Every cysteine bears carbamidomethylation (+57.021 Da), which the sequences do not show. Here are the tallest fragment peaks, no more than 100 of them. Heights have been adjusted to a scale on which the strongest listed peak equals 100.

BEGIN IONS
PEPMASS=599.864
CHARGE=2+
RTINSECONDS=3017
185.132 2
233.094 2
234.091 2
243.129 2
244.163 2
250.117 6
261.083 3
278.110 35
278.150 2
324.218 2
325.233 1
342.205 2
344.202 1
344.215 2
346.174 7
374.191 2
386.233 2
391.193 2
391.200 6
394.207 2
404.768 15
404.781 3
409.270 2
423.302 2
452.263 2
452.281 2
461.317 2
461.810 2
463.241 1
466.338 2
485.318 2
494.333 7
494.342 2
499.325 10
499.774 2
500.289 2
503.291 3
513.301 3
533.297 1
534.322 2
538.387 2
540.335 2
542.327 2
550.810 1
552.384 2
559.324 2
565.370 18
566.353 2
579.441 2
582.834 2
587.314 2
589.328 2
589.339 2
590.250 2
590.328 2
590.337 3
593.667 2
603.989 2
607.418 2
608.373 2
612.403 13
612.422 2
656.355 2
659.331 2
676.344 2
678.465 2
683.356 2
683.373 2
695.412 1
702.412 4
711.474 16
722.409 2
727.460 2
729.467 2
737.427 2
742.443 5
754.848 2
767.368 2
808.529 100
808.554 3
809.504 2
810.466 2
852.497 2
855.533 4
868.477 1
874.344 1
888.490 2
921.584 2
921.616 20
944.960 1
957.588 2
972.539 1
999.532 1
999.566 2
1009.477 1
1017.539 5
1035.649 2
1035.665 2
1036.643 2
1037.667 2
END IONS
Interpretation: YNLPVIIAAPK
How sure: 99%
PTMs: none
Calculated monoisotopic mass: 1197.7121 Da
Share of listed intensity explained: 61%
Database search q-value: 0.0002
Taxon: Candidatus Lokiarchaeum
Observed mass: 1197.713 Da
Annotated peaks: 244.16 (y2), 250.12 (a2), 261.08 (b2-NH3), 278.11 (b2), 386.23 (y4), 391.20 (b3), 404.77 (y8 2+), 461.32 (y9 2+), 494.33 (internal PVIIA), 499.33 (y5), 559.32 (a5), 565.37 (internal PVIIAA), 587.31 (b5), 612.40 (y6), 683.37 (b6-NH3), 711.47 (y7), 808.53 (y8), 921.62 (y9), 1035.65 (y10), 1036.64 (y10 isotope)

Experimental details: The sample is from Candidatus Lokiarchaeum ossiferum. Sample conditions: material: formaldehyde-crosslinked cell lysate; treatment: IgG beads (control); extract: immunoprecipitation, on-bead digest. Digestion protease: trypsin. Data were collected on timsTOF HT.